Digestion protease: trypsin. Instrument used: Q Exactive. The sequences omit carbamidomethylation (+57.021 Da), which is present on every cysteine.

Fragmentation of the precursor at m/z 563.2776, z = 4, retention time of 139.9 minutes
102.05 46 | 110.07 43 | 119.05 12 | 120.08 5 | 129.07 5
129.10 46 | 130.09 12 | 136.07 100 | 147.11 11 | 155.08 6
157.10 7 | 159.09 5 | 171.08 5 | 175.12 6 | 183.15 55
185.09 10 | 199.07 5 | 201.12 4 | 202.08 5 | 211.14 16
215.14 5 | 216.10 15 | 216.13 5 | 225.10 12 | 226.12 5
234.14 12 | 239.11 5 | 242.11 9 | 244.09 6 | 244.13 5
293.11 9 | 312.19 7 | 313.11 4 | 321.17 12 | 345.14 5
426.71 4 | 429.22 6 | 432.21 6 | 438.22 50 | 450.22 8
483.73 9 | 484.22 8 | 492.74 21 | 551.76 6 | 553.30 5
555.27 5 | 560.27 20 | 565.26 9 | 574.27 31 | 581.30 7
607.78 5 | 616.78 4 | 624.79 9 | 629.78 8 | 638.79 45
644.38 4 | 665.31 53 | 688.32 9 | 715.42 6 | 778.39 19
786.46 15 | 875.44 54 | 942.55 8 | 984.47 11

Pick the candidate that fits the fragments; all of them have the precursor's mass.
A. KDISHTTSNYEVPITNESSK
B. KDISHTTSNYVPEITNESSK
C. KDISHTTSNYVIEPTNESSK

KDISHTTSNYEVPITNESSK, option A.

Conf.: 0.99
Marked peaks:
immonium E 102.05
immonium H 110.07
y1-H2O 129.10
y1-NH3 130.09
immonium Y 136.07
y1 147.11
int. PI-CO 183.15
int. IS 201.12
int. SN 202.08
int. PI 211.14
int. IT 215.14
int. TN 216.10
a2 216.13
int. SH 225.10
b2-H2O 226.12
y2 234.14
int. HT 239.11
int. NE 244.09
b2 244.13
int. YE 293.11
int. PIT 312.19
y3 321.17
int. TNE 345.14
b8-H2O 2+ 426.71
y8-H2O 2+ 429.22
y4-H2O 432.21
y8 2+ 438.22
y4 450.22
b9-H2O 2+ 483.73
b9-NH3 2+ 484.22
b9 2+ 492.74
a5 553.30
int. PITNE 555.27
b10-H2O 2+ 565.26
b10 2+ 574.27
b5 581.30
b11-H2O 2+ 629.78
b11 2+ 638.79
y6 665.31
b12 2+ 688.32
y7 778.39
y8 875.44
b9 984.47